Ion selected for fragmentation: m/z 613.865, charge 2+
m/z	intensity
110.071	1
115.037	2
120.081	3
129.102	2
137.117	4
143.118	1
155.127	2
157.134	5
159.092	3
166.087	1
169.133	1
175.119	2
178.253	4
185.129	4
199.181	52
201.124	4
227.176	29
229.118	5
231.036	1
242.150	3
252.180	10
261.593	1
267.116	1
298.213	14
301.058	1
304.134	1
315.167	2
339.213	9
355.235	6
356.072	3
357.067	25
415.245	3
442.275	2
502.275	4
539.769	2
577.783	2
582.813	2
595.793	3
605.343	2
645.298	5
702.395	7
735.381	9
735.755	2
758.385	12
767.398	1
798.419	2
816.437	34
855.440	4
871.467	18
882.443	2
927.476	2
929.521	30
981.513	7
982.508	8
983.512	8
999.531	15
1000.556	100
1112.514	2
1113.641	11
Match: LLALNSLYSPK(+8.01)
Posterior probability: 99%
Other candidates: none
Mods: a heavy SILAC label on K11
Calculated mass: 1225.7162 Da
Backbone bonds with an ion: 9 of 10
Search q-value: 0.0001
From protein: DNA-dependent protein kinase catalytic subunit (PRKDC, P78527)
Organism: Homo sapiens
Precursor neutral mass: 1225.715 Da
Identified fragments:
110.071	1	?
115.037	2	?
120.081	3	?
129.102	2	?
137.117	4	y1-H2O
143.118	1	?
155.127	2	y1
157.134	5	internal LA-CO
159.092	3	?
166.087	1	?
169.133	1	?
175.119	2	?
178.253	4	?
185.129	4	internal LA
199.181	52	a2
201.124	4	internal SL
227.176	29	b2
229.118	5	?
231.036	1	?
242.150	3	?
252.180	10	y2
261.593	1	?
267.116	1	?
298.213	14	b3
301.058	1	?
304.134	1	?
315.167	2	internal LNS
339.213	9	y3
355.235	6	?
356.072	3	?
357.067	25	?
415.245	3	?
442.275	2	?
502.275	4	y4
539.769	2	?
577.783	2	?
582.813	2	?
595.793	3	?
605.343	2	?
645.298	5	?
702.395	7	y6
735.381	9	?
735.755	2	?
758.385	12	?
767.398	1	?
798.419	2	y7-H2O
816.437	34	y7
855.440	4	?
871.467	18	?
882.443	2	?
927.476	2	?
929.521	30	y8
981.513	7	?
982.508	8	?
983.512	8	?
999.531	15	?
1000.556	100	y9
1112.514	2	?
1113.641	11	y10

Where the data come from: Sample organism: Homo sapiens. Experimental condition: strain: Jurkat T cells with heavy-labelled Raji B cells; material: PD-1-OST affinity-purified complexes from cell lysate; extract: Strep-Tactin affinity purification. The protease used was trypsin. The peptides were measured on Orbitrap Fusion Lumos. Fragment peaks have been charge-reduced to 1+ wherever their charge could be determined.